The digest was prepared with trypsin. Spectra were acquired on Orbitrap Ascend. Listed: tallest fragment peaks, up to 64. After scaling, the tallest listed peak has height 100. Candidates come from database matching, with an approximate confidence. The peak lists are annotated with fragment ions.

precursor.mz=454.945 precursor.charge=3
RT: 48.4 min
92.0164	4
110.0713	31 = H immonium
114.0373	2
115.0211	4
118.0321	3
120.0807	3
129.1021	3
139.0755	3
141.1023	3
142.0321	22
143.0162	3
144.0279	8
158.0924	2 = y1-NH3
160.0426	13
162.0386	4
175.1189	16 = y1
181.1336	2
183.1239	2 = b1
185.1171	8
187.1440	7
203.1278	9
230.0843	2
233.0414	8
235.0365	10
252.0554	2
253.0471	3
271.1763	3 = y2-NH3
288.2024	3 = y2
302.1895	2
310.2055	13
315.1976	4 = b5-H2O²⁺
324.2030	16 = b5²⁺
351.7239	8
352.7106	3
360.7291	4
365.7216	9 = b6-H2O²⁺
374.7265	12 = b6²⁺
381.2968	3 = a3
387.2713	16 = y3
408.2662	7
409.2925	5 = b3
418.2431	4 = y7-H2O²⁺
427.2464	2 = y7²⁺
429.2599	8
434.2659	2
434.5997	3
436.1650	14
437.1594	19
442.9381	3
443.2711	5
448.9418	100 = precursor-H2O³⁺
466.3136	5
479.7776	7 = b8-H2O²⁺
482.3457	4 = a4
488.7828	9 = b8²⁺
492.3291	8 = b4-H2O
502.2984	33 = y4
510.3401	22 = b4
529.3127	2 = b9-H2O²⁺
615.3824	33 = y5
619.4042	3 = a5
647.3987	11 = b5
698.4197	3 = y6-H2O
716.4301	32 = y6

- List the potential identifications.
  (+26.02)-RLITHTLDVIR (prob. 0.85); alternatively other (prob. 0.15)

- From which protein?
  Condensin complex subunit capg-1 (capg-1, G5EFJ4), residues 433 to 443.

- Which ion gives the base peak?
  m/z 448.9418 is due to precursor-H2O³⁺, that is, the whole peptide after loss of water.

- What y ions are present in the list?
  y1, y2, y3, y4, y5, y6 and y7.

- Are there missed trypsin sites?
  Total missed: 1 (after R1).